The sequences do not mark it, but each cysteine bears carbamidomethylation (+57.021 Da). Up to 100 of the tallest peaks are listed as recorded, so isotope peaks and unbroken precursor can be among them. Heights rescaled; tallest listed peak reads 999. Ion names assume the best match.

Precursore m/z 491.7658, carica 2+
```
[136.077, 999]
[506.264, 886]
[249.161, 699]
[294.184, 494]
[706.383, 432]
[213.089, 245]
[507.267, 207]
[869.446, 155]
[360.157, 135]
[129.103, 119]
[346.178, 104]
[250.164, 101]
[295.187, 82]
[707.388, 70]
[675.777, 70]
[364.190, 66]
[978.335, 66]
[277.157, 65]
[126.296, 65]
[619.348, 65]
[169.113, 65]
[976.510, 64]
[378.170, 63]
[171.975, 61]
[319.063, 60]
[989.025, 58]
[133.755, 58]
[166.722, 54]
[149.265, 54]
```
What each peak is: y2 294.184 | y4 506.264 | y5 619.348 | y6 706.383 | y7 869.446 | b2 277.157 | b3 364.190 | y1-H2O 129.103 | b3-H2O 346.178 | a2 249.161 | int. PD 213.089 | int. PDF 360.157 | imm(Y) 136.077 | a2 isotope 250.164 | y2 isotope 295.187 | y4 isotope 507.267 | y6 isotope 707.388
Top hit: LYSLPDFK
Assignment confidence: very strong
Lower-ranked matches: none in contention
Formula: C48H71N9O13 | Calculated mass: 981.5171 Da | Error: -0.1 ppm | Matched intensity: 87% | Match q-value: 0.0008 | Taxon: Trichoplusia ni | Measured neutral mass: 981.517 Da | Stretches of unproven order: P5-D6, F7-K8

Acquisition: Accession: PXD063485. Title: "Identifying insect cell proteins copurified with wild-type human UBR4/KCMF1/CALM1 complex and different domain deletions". This sample is of Trichoplusia ni origin. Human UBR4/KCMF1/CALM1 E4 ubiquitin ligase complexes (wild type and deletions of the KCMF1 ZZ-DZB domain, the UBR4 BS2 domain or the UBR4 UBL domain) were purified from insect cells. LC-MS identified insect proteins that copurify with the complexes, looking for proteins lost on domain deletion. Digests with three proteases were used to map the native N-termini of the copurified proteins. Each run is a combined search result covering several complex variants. Proteins were cut into peptides with trypsin. Which instrument and fragmentation? Orbitrap Exploris 480 and HCD.